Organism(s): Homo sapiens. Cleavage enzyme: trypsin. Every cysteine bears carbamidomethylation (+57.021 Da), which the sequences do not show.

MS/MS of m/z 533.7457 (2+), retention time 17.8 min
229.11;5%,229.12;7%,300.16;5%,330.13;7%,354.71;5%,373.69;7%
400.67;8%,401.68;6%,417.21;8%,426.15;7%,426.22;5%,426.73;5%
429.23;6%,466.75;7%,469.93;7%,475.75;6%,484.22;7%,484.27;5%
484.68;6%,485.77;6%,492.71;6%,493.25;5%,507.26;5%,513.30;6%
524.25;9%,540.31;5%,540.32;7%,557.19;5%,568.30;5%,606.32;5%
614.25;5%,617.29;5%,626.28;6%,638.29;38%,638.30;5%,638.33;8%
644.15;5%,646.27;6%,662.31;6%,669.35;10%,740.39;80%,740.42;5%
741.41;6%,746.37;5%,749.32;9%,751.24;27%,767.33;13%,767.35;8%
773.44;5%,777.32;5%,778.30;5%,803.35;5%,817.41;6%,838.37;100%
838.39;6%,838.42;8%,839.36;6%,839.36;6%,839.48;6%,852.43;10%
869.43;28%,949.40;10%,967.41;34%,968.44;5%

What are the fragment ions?
mz,ion
838.37,y7
740.39,y7-H3PO4
638.29,y5
967.41,y8
869.43,y8-H3PO4
767.33,y6
669.35,y6-H3PO4
949.40,y8-H2O
749.32,y6-H2O
524.25,y4
540.32,y5-H3PO4
229.12,b2
330.13,int EAE
300.16,b3

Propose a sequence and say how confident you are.
VEAENIS(+79.97)PK, probability 0.99